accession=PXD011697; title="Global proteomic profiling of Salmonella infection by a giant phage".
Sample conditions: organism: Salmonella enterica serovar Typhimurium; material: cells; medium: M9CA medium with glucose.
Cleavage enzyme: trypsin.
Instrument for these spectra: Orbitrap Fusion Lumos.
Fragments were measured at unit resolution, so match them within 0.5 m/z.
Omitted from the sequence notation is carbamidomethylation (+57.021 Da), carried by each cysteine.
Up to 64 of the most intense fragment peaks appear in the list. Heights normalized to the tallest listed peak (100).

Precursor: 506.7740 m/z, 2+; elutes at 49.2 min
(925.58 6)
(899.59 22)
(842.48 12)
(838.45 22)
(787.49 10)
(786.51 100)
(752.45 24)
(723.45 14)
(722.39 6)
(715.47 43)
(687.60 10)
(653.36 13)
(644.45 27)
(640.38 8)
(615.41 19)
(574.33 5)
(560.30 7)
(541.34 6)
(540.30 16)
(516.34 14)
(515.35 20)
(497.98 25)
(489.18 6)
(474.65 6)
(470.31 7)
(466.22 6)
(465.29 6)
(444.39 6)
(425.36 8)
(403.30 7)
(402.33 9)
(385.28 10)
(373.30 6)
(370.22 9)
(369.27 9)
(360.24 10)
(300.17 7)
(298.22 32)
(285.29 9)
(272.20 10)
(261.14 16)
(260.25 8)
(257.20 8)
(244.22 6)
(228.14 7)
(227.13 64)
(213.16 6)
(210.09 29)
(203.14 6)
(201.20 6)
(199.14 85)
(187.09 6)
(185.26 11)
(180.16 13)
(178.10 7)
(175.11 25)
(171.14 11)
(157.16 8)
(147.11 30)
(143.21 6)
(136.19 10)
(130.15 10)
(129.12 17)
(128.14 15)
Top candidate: [Delta:H(2)C(2)]-AEAAEINLR 0.80
Observed mass: 1011.533 Da
Peak assignments: 157.16 is y1-H2O, 175.11 is y1, 199.14 is a2, 227.13 is b2, 298.22 is b3, 369.27 is b4, 385.28 is y3-NH3, 402.33 is y3, 470.31 is a5, 497.98 is precursor-H2O^2, 515.35 is y4, 644.45 is y5, 715.47 is y6, 786.51 is y7, 787.49 is y7 iso1, 838.45 is b8